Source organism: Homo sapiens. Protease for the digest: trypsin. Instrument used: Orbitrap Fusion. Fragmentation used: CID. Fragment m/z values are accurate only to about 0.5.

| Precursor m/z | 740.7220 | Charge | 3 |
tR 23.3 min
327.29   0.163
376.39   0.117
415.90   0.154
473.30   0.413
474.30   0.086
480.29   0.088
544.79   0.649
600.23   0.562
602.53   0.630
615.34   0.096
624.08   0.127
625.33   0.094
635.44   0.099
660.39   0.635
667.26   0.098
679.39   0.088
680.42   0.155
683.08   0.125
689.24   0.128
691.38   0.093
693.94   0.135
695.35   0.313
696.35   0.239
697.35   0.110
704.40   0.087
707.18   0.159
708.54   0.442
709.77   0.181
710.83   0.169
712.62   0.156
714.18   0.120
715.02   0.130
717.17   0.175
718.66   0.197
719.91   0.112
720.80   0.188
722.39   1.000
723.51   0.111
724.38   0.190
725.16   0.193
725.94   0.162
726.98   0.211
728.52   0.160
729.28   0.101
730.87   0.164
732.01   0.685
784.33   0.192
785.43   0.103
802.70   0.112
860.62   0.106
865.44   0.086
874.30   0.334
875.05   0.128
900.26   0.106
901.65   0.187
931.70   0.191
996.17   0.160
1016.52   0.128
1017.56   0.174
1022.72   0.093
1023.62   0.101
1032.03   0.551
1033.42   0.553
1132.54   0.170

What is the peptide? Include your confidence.
1. (tmt)-EEEDK(ac)DDEEK(tmt)PK(tmt), probability 0.99

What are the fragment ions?
376.39 y1+ | 473.30 y2+ | 544.79 y5++ | 602.53 y6++ | 802.70 y9++ | 931.70 y11++ | 1017.56 b6+ | 1132.54 b7+ | 874.30 b10++ | 474.30 y2+ isotope

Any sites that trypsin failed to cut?
No.